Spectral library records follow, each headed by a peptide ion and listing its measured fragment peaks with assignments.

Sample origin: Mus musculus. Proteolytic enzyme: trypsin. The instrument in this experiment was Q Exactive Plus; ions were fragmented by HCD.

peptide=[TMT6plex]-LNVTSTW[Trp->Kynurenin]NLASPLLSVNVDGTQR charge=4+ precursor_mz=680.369
[146.059,21]
[158.092,8] y1-NH3
[159.091,61] W immonium
[159.112,20] SV-CO internal
[171.076,9] TS-H2O internal
[174.054,17]
[175.118,28] y1
[183.149,44] PL-CO internal
[185.091,12] SP internal
[186.123,18] NV-CO internal
[187.107,9] SV internal
[189.086,7] TS internal
[191.081,16]
[200.139,10] NL-CO internal
[211.143,41] PL internal
[214.118,16] NV internal
[228.133,13] NL internal
[230.169,34] tag ion
[238.118,8]
[248.180,46]
[270.086,19]
[273.166,9]
[286.150,9] y2-NH3
[292.128,10] TW[Trp->Kynurenin] internal
[298.175,16] SPL internal
[315.258,8] a1
[324.227,11] PLL internal
[329.209,11]
[343.253,22] b1
[354.714,10]
[363.720,8]
[376.274,44]
[393.248,15]
[411.258,9] SPLL internal
[414.243,9]
[436.744,8]
[443.235,7] y4-H2O
[457.295,52] b2
[461.245,100] y4
[528.369,16] a3
[556.363,55] b3
[562.353,28]
[576.272,57] y5
[631.848,10]
[633.391,8]
[639.401,8] b4-H2O
[657.411,46] b4
[675.339,21] y6
[686.400,34]
[726.432,20] b5-H2O
[744.442,29] b5
[772.356,10] y7-NH3
[789.381,60] y7
[827.478,10] b6-H2O
[845.490,19] b6
[862.515,29]
[868.978,8]
[872.481,16]
[888.447,16] y8
[952.524,8]
[975.481,34] y9
[1035.561,7] b7
[1088.565,11] y10
[1149.605,9] b8
Match confidence: 90%

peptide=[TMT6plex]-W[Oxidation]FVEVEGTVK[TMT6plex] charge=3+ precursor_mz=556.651
[102.055,30] E immonium
[110.071,5]
[113.071,3]
[120.081,24] F immonium
[136.075,4]
[141.065,3] GT-H2O internal
[141.102,3]
[155.117,3]
[159.076,5] GT internal
[159.091,4] W immonium
[169.060,6] EG-H2O internal
[169.096,3]
[173.128,8] TV-CO internal
[173.149,4]
[175.118,7]
[176.159,3]
[183.112,9] TV-H2O internal
[186.152,3]
[187.070,3] EG internal
[188.159,5]
[201.123,11] TV internal
[212.138,4]
[224.102,3]
[229.117,8] VE internal
[230.169,70] tag ion
[248.180,8]
[263.191,8]
[276.162,3]
[308.203,7] y4-H2O++
[323.170,8]
[345.196,4]
[376.274,100] y1
[386.259,3]
[404.248,3] a1
[432.243,26] b1
[473.327,8]
[475.342,34] y2
[551.316,8] a2
[561.300,4] b2-H2O
[575.301,3]
[576.389,9] y3
[579.310,34] b2
[593.312,7]
[615.401,13] y4-H2O
[627.298,3]
[633.411,25] y4
[650.383,6] a3
[651.341,3]
[660.367,4] b3-H2O
[672.885,3]
[678.378,28] b3
[692.379,6]
[722.380,3]
[726.430,3]
[744.443,9] y5-H2O
[762.452,9] y5
[779.428,7] a4
[789.409,5] b4-H2O
[807.420,55] b4
[819.433,4]
[878.492,3] a5
[888.474,3] b5-H2O
[906.485,9] b5
[1035.529,4] b6
Match confidence: 90%

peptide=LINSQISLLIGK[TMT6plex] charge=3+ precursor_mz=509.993
[101.071,6] Q immonium
[120.080,2]
[123.080,2]
[159.091,4]
[173.128,2] IS-CO internal
[176.159,2]
[183.112,2] IS-H2O internal
[188.159,2]
[199.180,27] a2
[201.123,4] IS internal
[202.082,4] NS internal
[216.097,4] SQ internal
[217.166,2]
[218.169,15]
[227.175,9] b2
[228.133,2] IN internal
[230.169,16] tag ion
[248.180,3]
[273.693,2] y3++
[286.701,2]
[292.164,2]
[296.196,7] ISL-H2O internal
[311.169,2]
[312.129,5] NSQ-H2O internal
[313.112,3]
[314.206,4] ISL internal
[315.165,2] INS internal
[315.258,2]
[330.140,11] NSQ internal
[341.217,3] b3
[343.253,5]
[376.274,17] y1
[398.202,2]
[409.280,3]
[426.197,2]
[427.290,3] ISLL internal
[428.248,2] b4
[432.291,3]
[433.296,100] y2
[443.223,6] INSQ internal
[445.276,3]
[480.353,2]
[492.346,13]
[512.245,3]
[527.338,2]
[539.282,2] b5-NH3
[546.379,35] y3
[556.306,6] b5
[571.363,2]
[572.395,5]
[608.304,2]
[625.327,2]
[650.950,2]
[659.463,8] y4
[669.390,2] b6
[686.470,2]
[686.965,3]
[687.470,4]
[687.972,4]
[721.387,2]
[738.411,5] b7-H2O
[739.403,2]
[756.422,2] b7
[859.578,2] y6
Match confidence: 99%